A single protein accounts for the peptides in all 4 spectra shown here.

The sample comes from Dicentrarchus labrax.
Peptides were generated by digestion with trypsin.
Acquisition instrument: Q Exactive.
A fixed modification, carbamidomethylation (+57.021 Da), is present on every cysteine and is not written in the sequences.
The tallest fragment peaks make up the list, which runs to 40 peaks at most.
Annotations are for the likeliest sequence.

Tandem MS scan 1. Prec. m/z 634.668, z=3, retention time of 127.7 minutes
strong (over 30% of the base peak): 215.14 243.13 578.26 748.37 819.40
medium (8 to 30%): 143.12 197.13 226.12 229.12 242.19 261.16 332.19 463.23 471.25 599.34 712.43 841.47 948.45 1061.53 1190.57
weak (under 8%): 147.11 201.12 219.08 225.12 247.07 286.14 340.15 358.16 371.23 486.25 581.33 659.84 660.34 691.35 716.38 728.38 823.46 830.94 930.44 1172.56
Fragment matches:
ion	m/z
a2	215.14
b2	243.13
y7	748.37
y5	578.26
y8	819.40
y4	463.23
y2	261.16
y11	1190.57
y3	332.19
b7	841.47
y10	1061.53
y9	948.45
internal LK	242.19
internal LD	229.12
b4	471.25
b6	712.43
y1	147.11
y6	691.35
y12++ M+1	660.34
internal GID	286.14
internal LKE	371.23
internal ELD	358.16
internal DM	247.07
y12++	659.84
b7-H2O	823.46
y13++	716.38
internal LD-CO	201.12
internal DLKE	486.25
y9-H2O	930.44
internal ELD-H2O	340.15
y11-H2O	1172.56
internal DM-CO	219.08
b2-H2O	225.12
Peptide: LELDLKELEAGIDMANK [firm]

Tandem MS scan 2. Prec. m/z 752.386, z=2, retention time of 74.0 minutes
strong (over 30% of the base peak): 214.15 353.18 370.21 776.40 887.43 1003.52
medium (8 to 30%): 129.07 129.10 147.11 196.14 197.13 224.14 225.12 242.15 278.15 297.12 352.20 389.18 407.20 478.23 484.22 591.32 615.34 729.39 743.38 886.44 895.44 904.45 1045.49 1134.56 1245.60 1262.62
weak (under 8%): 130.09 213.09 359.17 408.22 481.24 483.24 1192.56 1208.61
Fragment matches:
ion	m/z
b3-NH3	353.18
y7	776.40
y8-NH3	887.43
a2	214.15
y9	1003.52
b3	370.21
y8	904.45
y2	278.15
y10	1134.56
b2	242.15
y4	478.23
b2-H2O	224.14
b3-H2O	352.20
b4-NH3	484.22
b2-NH3	225.12
y3-H2O	389.18
y5	591.32
y1	147.11
precursor-H2O++	743.38
y1-H2O	129.10
y11	1262.62
y8-H2O	886.44
y3	407.20
y11-NH3	1245.60
b8-H2O	895.44
y1-NH3	130.09
b4-H2O	483.24
internal QMV	359.17
b11-H2O	1208.61
Peptide: QLQMVQGQLAEMK [firm]
Probably co-isolated: TPDFSNDNPLETR (2+, m/z 753.35): y5 615.34, y6 729.39, y9 1045.49, y10 1192.56

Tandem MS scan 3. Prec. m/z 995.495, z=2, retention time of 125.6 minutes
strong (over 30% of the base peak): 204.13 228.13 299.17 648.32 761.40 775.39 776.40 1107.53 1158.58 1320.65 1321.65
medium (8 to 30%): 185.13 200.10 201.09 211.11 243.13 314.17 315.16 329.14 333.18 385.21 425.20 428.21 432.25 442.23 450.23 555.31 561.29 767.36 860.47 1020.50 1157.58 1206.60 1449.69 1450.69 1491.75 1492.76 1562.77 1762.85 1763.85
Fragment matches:
ion	m/z
b2	228.13
y10	1107.53
y12 M+1	1321.65
y6	648.32
y12	1320.65
b3	299.17
y7	761.40
y2	204.13
y13 M+1	1450.69
b2-NH3	211.11
y13	1449.69
y4	432.25
y3	333.18
internal AE	201.09
internal AEL	314.17
b4	428.21
y11	1206.60
y3-H2O	315.16
internal EL	243.13
internal QAEL	442.23
internal QAE	329.14
y14	1562.77
y9	1020.50
b7-NH3	767.36
y16 M+1	1763.85
y8	860.47
y5	561.29
y16	1762.85
internal QA	200.10
Peptide: VQAELENVSCVLSEVEGK [firm]
Probably co-isolated: AIAELGIYPAVDPLDSTSR (2+, m/z 994.52): b2 185.13, b4 385.21, y4 450.23, b6 555.31, y7 775.39, y11 1157.58

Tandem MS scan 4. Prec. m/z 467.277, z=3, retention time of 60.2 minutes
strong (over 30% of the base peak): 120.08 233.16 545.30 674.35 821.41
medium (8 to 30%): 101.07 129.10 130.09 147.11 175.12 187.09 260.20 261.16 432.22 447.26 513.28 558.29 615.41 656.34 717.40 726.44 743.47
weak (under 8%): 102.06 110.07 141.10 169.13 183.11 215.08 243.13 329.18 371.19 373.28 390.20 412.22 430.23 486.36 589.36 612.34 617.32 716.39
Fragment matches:
ion	m/z
y1	147.11
y1-H2O	129.10
b5	558.29
immonium Q	101.07
y2	260.20
y5	615.41
y6-NH3	726.44
y6	743.47
y1-NH3	130.09
y4	486.36
b2-NH3	183.11
y3	373.28
b4-H2O	412.22
internal QEL	371.19
b3	329.18
immonium E	102.06
b4	430.23
Peptide: KAETQVQELLLK [firm]
Probably co-isolated: LFELQER (2+, m/z 467.75): y1 175.12, b2 261.16, b3 390.20, y3 432.22, y4 545.30, y5 674.35, y6 821.41

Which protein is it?
Myosin-9 (LOC127357124, A0A8C4IEE6).